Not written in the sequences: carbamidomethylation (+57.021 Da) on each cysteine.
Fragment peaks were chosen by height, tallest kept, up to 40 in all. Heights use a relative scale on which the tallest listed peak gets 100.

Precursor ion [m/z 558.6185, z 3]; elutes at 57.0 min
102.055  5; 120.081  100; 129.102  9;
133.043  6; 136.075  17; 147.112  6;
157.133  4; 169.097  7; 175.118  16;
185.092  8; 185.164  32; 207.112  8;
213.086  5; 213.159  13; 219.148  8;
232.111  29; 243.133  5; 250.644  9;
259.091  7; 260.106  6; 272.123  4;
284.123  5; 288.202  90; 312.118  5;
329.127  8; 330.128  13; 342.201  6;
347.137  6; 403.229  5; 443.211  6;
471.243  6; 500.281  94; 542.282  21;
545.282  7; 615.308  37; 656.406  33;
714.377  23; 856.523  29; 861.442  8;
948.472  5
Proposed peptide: VIEEAPSSFVDPDLR
Confidence: firm, 99%
Mods: none
Chemical formula: C74H116N18O26
Calculated mass: 1672.8308 Da
Intensity explained: 74%
Backbone bonds with an ion: 12 of 14
From protein: Propionyl-CoA carboxylase alpha chain, mitochondrial (LOC116286391, A0A6P8GWY6)
Protein positions: 283-297
Observed mass: 1672.834 Da
Order not shown by the fragments: V1-I2, P6-S7
Annotation: 175.118: y1+, 288.202: y2+, 403.229: y3+, 500.281: y4+, 250.644: y4++, 615.308: y5+, 714.377: y6+, 861.442: y7+, 948.472: y8+, 213.159: b2+, 342.201: b3+, 471.243: b4+, 542.282: b5+, 185.164: a2+, 169.097: internal-AP, 185.092: internal-PS, 213.086: internal-DP, 243.133: internal-IE, 259.091: internal-EE, 272.123: internal-PSS, 312.118: internal-EEA-H2O, 330.128: internal-EEA, 443.211: internal-IEEA, 102.055: Imm-E, 120.081: Imm-F

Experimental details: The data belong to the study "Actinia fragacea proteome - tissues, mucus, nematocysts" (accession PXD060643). The sample comes from Actinia fragacea. Experimental condition: material: nematocysts; extract: SDT buffer protein extract, trypsin digest. Protease used: trypsin. Instrument | Q Exactive HF.